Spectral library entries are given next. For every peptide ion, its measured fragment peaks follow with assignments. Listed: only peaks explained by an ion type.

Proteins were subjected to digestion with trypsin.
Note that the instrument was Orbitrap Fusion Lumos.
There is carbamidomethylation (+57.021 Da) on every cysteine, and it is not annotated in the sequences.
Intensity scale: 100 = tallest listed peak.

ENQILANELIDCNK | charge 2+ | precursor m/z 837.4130
147.1128(22) = y1
226.0817(75) = b2-H2O
244.0923(43) = b2
244.1259(23) = y2-NH3
261.1556(31) = y2
315.1294(34) = ANE internal
354.1394(100) = b3-H2O
357.1784(33) = NEL internal
372.1515(66) = b3
421.1857(64) = y3
467.2216(41) = b4-H2O
485.2316(17) = b4
536.2132(90) = y4
649.2971(37) = y5
762.3746(32) = y6
1005.4687(37) = y8
1076.5042(54) = y9
Assignment confidence: 99%

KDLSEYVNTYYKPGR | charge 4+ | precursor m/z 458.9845
175.1188(35) = y1
226.1186(15) = b2-H2O
244.1292(17) = b2
329.1930(75) = y3
357.2151(13) = b3
392.2086(11) = y6++
426.2330(20) = b4-H2O
444.2435(14) = b4
457.2867(49) = y4
490.7524(16) = y8-H2O++
540.7794(9) = y9-NH3++
542.2211(16) = NTYY internal
549.2864(22) = y9++
555.2722(13) = b5-H2O
573.2865(39) = b5
620.3503(100) = y5
736.3502(40) = b6
783.4058(76) = y6
884.4562(41) = y7
981.4783(37) = y8-NH3
998.4955(94) = y8
Assignment confidence: 99%

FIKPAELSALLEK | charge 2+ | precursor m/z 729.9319
130.0865(4) = y1-NH3
141.1026(3) = PA-CO internal
147.1129(10) = y1
169.0974(5) = PA internal
185.1301(2) = AL internal
201.1240(4) = LS internal
215.1393(3) = EL-CO internal
227.1766(2) = LL internal
233.1653(32) = a2
242.1869(6) = IK internal
243.1345(2) = EL internal
254.1508(3) = LSA-H2O internal
258.1454(7) = y2-H2O
261.1605(5) = b2
272.1626(5) = LSA internal
276.1570(6) = y2
298.1408(14) = PAE internal
385.2461(4) = LSAL internal
389.2418(7) = y3
401.2032(3) = AELS internal
411.2242(13) = PAEL internal
486.2985(3) = b4
498.2570(3) = PAELS internal
502.3274(7) = y4
535.8103(6) = b10++
569.2946(17) = PAELSA internal
573.3632(6) = y5
660.3942(9) = y6
773.4821(9) = y7
902.5193(9) = y8
939.5219(2) = b9-H2O
957.5364(4) = b9
973.5595(13) = y9
1052.5985(7) = b10-H2O
1070.6093(100) = b10
1181.6836(7) = y11-NH3
1198.7015(35) = y11
Assignment confidence: 99%

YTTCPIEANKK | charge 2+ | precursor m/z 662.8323
129.1017(15) = y1-H2O
130.0858(6) = y1-NH3
133.0430(8) = imm(C(cam))
136.0753(25) = imm(Y)
147.1129(14) = y1
183.1482(5) = PI-CO internal
211.1432(4) = PI internal
234.0910(4) = TC-CO internal
237.1230(20) = a2
243.1448(4) = NK internal
247.1072(15) = b2-H2O
262.0859(10) = TC internal
265.1181(10) = b2
275.2087(4) = y2
315.1310(4) = EAN internal
340.1875(6) = PIE internal
348.1545(14) = b3-H2O
372.2247(2) = y3-NH3
389.2508(6) = y3
400.2372(7) = y7++
411.2256(7) = PIEA internal
460.2864(11) = y4
480.2497(9) = y8++
500.2189(5) = CPIE internal
521.7703(3) = y9-H2O++
525.2655(5) = PIEAN internal
572.3068(7) = y5-NH3
589.3271(11) = y5
653.3578(7) = PIEANK internal
702.4135(5) = y6
781.4582(4) = y7-H2O
782.4379(5) = y7-NH3
799.4643(100) = y7
942.4773(4) = y8-NH3
959.4900(17) = y8
1060.5419(29) = y9
1161.5905(6) = y10
Assignment confidence: 99%